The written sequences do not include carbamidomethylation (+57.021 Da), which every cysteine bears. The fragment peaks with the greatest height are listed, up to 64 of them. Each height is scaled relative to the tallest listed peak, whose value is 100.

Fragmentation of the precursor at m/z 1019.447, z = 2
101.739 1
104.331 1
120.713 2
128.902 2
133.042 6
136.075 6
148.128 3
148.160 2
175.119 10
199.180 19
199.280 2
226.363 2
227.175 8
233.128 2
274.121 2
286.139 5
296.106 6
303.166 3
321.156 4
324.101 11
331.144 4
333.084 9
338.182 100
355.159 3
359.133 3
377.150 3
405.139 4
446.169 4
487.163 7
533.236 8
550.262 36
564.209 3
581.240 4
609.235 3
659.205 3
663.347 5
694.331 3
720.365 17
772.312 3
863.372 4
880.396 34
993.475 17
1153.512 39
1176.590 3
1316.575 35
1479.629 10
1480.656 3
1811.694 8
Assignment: ILGDCYYCICGLPDYR, probability 99%
Modified residues: only the fixed ones | Intensity explained: 86% | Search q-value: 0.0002
Explained peaks:
ion	m/z
y(1)	175.12
y(2)	338.18
y(4)	550.26
y(5)	663.35
y(6)	720.37
y(7)	880.40
y(8)	993.48
y(9)	1153.51
y(10)	1316.58
y(11)	1479.63
b(2)	227.18
y(2)-NH3	321.16
y(4)-NH3	533.24
y(7)-NH3	863.37
a(2)	199.18
CI internal	274.12
LGD internal	286.14
CY-CO internal	296.11
CY internal	324.10
ICG internal	331.14
GDC internal	333.08
LGDC internal	446.17
CYY internal	487.16
C(cam) immonium	133.04
Y immonium	136.08

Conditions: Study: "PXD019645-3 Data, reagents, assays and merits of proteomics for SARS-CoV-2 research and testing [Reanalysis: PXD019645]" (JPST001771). Digest: trypsin. The instrument in this experiment was Orbitrap Fusion Lumos.